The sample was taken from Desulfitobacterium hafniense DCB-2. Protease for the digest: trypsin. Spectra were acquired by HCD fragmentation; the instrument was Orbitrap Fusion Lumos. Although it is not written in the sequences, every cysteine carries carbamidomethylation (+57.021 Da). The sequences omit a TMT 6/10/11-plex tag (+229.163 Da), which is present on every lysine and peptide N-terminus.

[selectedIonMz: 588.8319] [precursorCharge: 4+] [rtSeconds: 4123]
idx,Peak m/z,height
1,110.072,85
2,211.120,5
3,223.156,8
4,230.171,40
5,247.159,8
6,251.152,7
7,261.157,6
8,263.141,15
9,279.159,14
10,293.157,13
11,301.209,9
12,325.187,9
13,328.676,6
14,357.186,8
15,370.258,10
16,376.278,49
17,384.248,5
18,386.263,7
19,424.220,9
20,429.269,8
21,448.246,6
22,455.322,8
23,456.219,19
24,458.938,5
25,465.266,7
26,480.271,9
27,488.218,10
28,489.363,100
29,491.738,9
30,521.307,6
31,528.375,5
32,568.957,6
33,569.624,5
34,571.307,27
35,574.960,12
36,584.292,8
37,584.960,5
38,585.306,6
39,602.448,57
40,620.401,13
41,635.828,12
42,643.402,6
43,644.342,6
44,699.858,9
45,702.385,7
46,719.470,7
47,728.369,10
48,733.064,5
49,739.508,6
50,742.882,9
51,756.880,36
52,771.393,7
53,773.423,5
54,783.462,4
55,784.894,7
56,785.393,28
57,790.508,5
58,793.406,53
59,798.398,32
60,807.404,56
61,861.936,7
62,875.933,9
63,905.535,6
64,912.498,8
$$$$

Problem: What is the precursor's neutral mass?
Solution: Using (m/z − 1.00728) × 4, the mass is 2351.298 Da.

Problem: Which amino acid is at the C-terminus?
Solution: Residue: lysine (K).

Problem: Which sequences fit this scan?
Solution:
- AQCIARPDEQGGTHLLK: 0.99

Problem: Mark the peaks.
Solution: 376.28 -> y(1), 489.36 -> y(2), 602.45 -> y(3), 739.51 -> y(4), 370.26 -> y(4)(2+), 301.21 -> b(1), 429.27 -> b(2), 702.39 -> b(4), 773.42 -> b(5), 465.27 -> b(6)(2+), 571.31 -> b(8)(2+), 635.83 -> b(9)(2+), 699.86 -> b(10)(2+), 728.37 -> b(11)(2+), 756.88 -> b(12)(2+), 807.40 -> b(13)(2+), 875.93 -> b(14)(2+), 584.29 -> b(14)(3+), 912.50 -> b(6)-NH3, 798.40 -> b(13)-H2O(2+), 223.16 -> internal HL-CO, 251.15 -> internal HL, 110.07 -> H immonium, 230.17 -> whole tag

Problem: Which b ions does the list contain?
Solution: b1, b2, b4, b5, b6, b8, b9, b10, b11, b12, b13 and b14.

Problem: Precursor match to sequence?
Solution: The expected m/z is 588.8269, making the error +8.5 ppm.

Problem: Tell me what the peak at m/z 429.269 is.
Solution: At m/z 429.269: b(2), corresponding to the first 2 residues (AQ), charge 1+.